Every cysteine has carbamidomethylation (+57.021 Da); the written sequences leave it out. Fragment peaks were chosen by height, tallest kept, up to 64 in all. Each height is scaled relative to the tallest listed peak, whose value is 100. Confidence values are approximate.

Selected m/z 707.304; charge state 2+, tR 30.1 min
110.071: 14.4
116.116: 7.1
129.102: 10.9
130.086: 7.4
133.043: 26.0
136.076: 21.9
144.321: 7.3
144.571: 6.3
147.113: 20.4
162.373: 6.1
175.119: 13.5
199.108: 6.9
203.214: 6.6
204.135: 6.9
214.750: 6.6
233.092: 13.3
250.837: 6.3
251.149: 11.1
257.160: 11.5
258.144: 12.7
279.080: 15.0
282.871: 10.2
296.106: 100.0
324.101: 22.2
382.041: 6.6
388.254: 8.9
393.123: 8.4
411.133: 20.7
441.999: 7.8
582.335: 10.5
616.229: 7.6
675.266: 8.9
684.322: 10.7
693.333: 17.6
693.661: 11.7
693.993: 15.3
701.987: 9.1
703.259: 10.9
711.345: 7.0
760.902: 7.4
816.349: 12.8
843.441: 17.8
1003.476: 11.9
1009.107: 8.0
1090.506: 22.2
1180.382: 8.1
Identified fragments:
110.071	H immonium
129.102	y1-H2O
130.086	y1-NH3
133.043	a1
136.076	Y immonium
147.113	y1
251.149	internal-HI
257.160	y2-H2O
258.144	y2-NH3
296.106	a2
324.101	b2
388.254	y3
393.123	b3-H2O
411.133	b3
582.335	y5
843.441	y8
1003.476	y9
1090.506	y10
ID: CYSCGGFGHIQK
Certainty: very strong, 99%
Calculated mass: 1412.5965 Da | Explained intensity: 58% | Backbone bonds with an ion: 6 of 11 | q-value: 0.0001 | Source protein: CCHC-type zinc finger, nucleic acid binding protein a (ZCCHC13, A0A671VZK3) | Organism: Sparus aurata | Precursor neutral mass: 1412.593 Da | Residues whose order the peaks leave open: C1-Y2, G5-F7, G8-H9, I10-Q11

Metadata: Species: Sparus aurata. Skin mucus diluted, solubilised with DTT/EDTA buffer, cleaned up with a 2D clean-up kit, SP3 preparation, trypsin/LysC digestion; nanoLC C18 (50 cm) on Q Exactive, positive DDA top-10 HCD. The sample: material: skin mucus; treatment: hypoxia. Digestion protease: trypsin. The peptides were measured on Q Exactive.